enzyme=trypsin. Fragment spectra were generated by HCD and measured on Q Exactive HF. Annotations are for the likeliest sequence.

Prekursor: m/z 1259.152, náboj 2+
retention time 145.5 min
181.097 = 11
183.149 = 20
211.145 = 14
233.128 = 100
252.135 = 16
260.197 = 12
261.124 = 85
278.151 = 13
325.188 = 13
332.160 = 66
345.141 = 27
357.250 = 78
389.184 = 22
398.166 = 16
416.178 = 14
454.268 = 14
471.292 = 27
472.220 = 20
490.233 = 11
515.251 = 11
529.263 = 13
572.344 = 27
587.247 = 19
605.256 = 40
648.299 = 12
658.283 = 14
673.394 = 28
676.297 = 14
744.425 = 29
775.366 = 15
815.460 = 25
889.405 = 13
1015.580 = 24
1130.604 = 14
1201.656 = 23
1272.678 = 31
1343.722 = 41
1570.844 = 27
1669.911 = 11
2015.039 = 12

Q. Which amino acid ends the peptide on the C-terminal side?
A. That is lysine (K).

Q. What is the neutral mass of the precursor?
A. 2516.289 Da, which is the difference m/z − 1.00728 multiplied by 2.

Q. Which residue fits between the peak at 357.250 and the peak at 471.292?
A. Taking the difference yields 114.042, in agreement with asparagine (N), residue mass 114.043.

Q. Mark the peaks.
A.
183.149	int PL-CO
211.145	int PL
233.128	int PY-CO
252.135	b3-H2O
260.197	y2
261.124	int PY
325.188	int NPL
332.160	int PYA
345.141	int AGTD
357.250	y3
389.184	int PYAG
454.268	y4-NH3
471.292	y4
490.233	int PYAGT
572.344	y5
605.256	int PYAGTD
673.394	y6
744.425	y7
815.460	y8
1015.580	y10
1130.604	y11
1201.656	y12
1272.678	y13
1343.722	y14
1570.844	y16
1669.911	y17

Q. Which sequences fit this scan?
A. ATPYAGTDAVNIAAAN(deam)SLAATTNPLK [probable]